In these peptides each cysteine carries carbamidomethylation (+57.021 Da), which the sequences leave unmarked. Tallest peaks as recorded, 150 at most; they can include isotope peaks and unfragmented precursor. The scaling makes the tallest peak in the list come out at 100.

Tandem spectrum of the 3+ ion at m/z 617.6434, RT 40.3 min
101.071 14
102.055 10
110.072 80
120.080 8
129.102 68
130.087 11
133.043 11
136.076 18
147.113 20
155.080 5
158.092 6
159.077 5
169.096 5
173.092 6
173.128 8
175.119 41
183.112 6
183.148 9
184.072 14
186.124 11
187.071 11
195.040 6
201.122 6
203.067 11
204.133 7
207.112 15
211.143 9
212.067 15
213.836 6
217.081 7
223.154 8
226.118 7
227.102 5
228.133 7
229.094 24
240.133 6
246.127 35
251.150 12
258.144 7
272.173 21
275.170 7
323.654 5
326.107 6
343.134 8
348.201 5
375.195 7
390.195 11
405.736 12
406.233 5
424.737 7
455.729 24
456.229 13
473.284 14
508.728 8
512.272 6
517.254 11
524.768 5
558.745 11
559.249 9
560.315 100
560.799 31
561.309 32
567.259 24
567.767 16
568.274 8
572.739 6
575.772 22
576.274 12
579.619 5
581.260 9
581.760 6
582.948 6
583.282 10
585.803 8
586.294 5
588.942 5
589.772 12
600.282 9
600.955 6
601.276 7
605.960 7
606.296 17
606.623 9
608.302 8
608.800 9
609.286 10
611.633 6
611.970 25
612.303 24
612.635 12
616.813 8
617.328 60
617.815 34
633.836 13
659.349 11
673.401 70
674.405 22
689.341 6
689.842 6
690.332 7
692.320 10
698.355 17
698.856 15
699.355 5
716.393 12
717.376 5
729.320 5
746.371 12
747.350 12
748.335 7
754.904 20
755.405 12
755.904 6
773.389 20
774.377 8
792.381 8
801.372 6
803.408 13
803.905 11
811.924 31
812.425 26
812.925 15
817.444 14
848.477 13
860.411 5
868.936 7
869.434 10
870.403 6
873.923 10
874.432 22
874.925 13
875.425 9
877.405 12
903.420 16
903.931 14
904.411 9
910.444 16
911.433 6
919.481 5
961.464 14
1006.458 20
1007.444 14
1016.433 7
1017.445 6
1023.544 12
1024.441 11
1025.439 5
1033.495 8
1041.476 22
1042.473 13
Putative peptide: NNNLERENGHLSGQLR, secure
Intensity explained: 40%
Bonds covered: 11 of 15
Source protein: Paramyosin (DPMN_112278, A0A9D4QQI0)
Residues: 417-432
Order not fixed by the main ion series: R6-E7, N8-G9, G13-L15
Explained peaks: 175.119 y1 | 473.284 y4 | 560.315 y5 | 673.401 y6 | 405.736 y7^2+ | 633.836 y11^2+ | 698.355 y12^2+ | 754.904 y13^2+ | 811.924 y14^2+ | 868.936 y15^2+ | 229.094 b2 | 343.134 b3 | 870.403 b7 | 1041.476 b9 | 589.772 b10^2+ | 158.092 y1-17 | 689.341 y12-18^2+ | 689.842 y12-17^2+ | 803.408 y14-17^2+ | 212.067 b2-17 | 326.107 b3-17 | 567.259 b5-18 | 1024.441 b9-17 | 581.260 b10-17^2+ | 611.633 p-18^3+ | 611.970 p-17^3+ | 240.133 int LSG-18 | 258.144 int LSG | 101.071 imm(Q) | 102.055 imm(E) | 110.072 imm(H) | 581.760 b10-17^2+ iso1 | 612.303 p-17^3+ iso1 | 612.635 p-17^3+ iso2 | 674.405 y6 iso1 | 698.856 y12^2+ iso1 | 699.355 y12^2+ iso2 | 755.405 y13^2+ iso1 | 755.904 y13^2+ iso2 | 803.905 y14-17^2+ iso1 | 812.425 y14^2+ iso1 | 812.925 y14^2+ iso2 | 869.434 y15^2+ iso1 | 1025.439 b9-17 iso1 | 1042.473 b9 iso1

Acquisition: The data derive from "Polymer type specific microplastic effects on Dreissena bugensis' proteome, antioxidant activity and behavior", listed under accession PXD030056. Species sampled: Dreissena rostriformis bugensis. Conditions of this sample: material: digestive gland. Proteins were subjected to digestion with trypsin. The instrument was Q Exactive HF-X.